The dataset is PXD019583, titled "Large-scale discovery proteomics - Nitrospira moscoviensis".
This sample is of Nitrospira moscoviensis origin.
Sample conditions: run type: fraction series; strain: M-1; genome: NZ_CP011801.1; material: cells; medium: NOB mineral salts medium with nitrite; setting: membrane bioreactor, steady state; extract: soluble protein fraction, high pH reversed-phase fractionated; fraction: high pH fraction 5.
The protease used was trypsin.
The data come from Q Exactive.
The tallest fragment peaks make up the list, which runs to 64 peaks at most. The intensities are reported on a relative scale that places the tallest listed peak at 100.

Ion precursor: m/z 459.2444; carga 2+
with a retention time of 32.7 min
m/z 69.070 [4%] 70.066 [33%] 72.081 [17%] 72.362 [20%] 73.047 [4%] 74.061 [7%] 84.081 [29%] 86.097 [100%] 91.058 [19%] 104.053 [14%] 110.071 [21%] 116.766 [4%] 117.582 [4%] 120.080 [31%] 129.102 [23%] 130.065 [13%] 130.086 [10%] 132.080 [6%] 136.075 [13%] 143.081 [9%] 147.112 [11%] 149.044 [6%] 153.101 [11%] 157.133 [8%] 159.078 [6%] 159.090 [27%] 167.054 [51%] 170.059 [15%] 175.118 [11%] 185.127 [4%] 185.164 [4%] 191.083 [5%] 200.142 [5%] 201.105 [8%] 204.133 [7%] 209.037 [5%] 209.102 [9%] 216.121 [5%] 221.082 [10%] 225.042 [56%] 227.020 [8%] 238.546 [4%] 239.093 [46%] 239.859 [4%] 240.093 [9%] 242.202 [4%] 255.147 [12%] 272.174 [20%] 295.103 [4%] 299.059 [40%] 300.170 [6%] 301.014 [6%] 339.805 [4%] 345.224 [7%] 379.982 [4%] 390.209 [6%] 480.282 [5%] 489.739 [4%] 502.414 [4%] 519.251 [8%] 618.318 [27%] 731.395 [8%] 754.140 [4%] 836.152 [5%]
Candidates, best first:
1) WLVEQSR (very high, 99%)
Precursor mass error: -2.6 ppm
Matched intensity: 26%
Cleavages seen: 5 of 6
Precursor neutral mass: 916.474 Da
Peak labels:
86.10 → imm. L/I
618.32 → y5
159.09 → imm. W
272.17 → a2
72.08 → imm. V
175.12 → y1
731.40 → y6
519.25 → y4
300.17 → b2
390.21 → y3